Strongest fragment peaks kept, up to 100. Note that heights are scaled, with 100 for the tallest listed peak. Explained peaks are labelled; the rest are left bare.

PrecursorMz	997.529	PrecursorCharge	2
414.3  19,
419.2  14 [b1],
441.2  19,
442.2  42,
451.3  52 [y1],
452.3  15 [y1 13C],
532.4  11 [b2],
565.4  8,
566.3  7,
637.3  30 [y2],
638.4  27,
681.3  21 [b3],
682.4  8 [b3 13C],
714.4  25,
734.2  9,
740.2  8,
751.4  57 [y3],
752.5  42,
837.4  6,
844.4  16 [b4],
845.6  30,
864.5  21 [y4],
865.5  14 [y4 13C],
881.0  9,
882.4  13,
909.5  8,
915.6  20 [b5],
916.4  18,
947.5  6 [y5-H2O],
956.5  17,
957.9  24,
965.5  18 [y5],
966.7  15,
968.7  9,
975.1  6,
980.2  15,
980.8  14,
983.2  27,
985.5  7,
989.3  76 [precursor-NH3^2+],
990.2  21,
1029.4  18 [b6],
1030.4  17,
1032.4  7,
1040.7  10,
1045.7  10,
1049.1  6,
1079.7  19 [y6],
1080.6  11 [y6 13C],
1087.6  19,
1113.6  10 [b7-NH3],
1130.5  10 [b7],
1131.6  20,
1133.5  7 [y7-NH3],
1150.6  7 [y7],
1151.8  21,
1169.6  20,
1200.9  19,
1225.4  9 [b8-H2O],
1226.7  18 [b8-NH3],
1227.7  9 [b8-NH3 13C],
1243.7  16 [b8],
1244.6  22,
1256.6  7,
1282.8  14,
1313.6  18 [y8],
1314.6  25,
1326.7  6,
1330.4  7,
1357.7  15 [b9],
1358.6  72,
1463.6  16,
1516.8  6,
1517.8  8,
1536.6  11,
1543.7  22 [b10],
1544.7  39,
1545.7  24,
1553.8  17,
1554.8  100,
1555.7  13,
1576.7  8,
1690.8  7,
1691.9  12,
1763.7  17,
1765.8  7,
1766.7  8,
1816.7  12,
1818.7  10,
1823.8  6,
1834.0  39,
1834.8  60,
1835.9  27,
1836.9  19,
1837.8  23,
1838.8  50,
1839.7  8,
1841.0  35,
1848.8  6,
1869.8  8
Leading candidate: [TMTpro]-NLC[Methylthio]YANTINWK[TMTpro]
Certainty: 99%
Monoisotopic mass: 1993.0411 Da
Explained intensity: 30%
Protein: Epidermal growth factor receptor (EGFR, P00533)
Location: 468-478
Species: Homo sapiens

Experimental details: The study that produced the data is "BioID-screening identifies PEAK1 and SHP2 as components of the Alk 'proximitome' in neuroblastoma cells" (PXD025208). The sample analysed here came from Homo sapiens. Experimental condition: strain: neuroblastoma cell line expressing inducible ALK-BirA*; material: cells; extract: streptavidin pull-down of biotinylated proteins. Digested with trypsin. Fragment spectra were generated by CID and measured on Orbitrap Fusion Lumos. Fragment masses are of low resolution, good to about 0.5 m/z.